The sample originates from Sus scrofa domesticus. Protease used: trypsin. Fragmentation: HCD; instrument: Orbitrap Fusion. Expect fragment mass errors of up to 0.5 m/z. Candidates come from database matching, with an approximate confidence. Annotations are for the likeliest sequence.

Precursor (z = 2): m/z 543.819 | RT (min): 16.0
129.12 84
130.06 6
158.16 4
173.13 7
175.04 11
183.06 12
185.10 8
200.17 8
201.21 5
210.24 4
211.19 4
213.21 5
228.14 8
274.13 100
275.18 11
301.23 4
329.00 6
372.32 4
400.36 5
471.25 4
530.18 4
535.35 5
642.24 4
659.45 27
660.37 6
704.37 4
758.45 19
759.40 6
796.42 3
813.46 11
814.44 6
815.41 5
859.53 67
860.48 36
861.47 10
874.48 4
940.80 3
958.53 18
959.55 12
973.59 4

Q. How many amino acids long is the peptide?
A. Peptide length = 10 residues.

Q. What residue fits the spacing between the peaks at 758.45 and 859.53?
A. The spacing comes out at 101.08. That corresponds to threonine (T), residue mass 101.05.

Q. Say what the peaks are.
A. y1 +R (175.04); y2 +V (274.13); y6 (659.45); y7 +V (758.45); y8 +T (859.53); y9 +V (958.53); b2 +KV (228.14); b8 (813.46); y1-17 (158.16); y3-17 (372.32); y6-17 (642.24); b2-18 (210.24); b2-17 (211.19); b8-17 (796.42); a2 (200.17); a3 (301.23); a4 (400.36); y6 isotope (660.37); y7 isotope (759.40); b8 isotope (814.44); y8 isotope (860.48); y9 isotope (959.55)

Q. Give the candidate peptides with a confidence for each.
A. KVTVNGVDVR
Estimated confidence: very high
Next best: none

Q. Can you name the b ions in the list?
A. b2 and b8.

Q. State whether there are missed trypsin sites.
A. 1 left uncut: after K1.